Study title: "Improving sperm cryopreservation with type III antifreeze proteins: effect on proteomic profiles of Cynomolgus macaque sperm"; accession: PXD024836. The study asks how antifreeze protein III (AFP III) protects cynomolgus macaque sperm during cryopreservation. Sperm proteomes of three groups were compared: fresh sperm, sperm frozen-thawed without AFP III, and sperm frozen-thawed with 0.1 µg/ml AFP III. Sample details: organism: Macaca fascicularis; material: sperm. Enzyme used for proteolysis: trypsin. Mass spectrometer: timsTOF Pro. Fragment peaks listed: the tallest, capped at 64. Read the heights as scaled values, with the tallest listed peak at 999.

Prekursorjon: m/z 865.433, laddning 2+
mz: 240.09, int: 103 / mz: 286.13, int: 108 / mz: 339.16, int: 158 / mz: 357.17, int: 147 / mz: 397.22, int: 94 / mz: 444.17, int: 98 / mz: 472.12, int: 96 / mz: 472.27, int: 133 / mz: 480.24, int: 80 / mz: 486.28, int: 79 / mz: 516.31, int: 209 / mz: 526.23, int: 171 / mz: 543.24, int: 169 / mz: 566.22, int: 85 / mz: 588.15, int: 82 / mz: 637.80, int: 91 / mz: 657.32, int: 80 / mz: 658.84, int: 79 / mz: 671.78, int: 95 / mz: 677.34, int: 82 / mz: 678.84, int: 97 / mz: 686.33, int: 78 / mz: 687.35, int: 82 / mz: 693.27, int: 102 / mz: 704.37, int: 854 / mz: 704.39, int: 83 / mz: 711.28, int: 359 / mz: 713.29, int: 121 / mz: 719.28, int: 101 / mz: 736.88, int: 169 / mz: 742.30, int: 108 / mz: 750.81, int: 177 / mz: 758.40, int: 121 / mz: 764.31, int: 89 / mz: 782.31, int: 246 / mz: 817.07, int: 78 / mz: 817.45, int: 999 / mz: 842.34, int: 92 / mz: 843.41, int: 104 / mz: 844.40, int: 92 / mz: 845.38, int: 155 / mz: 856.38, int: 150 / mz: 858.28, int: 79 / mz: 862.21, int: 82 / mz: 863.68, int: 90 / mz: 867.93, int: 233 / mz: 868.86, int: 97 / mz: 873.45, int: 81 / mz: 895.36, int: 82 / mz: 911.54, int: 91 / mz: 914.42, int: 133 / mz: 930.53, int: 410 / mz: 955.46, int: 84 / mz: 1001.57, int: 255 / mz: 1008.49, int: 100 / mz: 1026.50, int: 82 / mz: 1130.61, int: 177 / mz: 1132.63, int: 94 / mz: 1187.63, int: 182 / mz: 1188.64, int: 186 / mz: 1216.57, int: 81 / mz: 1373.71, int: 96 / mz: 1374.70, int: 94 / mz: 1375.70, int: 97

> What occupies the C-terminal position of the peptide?
The residue is arginine (R).

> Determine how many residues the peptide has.
16 residues.

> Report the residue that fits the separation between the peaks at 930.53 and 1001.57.
A residue mass of 71.04, that of alanine (A), matches the observed gap of 71.04.

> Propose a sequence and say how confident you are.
{"EQVGEGEALLGMDLLR": 0.99}

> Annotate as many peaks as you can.
b2-H2O (240.09), b3-H2O (339.16), b3 (357.17), y4 (516.31), b5 (543.24), y12++ (658.84), y13-NH3++ (678.84), y13++ (687.35), y6 (704.37), b7-H2O (711.28), y14++ (736.88), b8-H2O (782.31), y7 (817.45), y8 (930.53), y9 (1001.57), b10-H2O (1008.49), b10 (1026.50), y10 (1130.61), y11 (1187.63), y13 (1373.71)

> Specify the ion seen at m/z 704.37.
m/z 704.37 is y6: the last 6 residues (GMDLLR), charge 1+.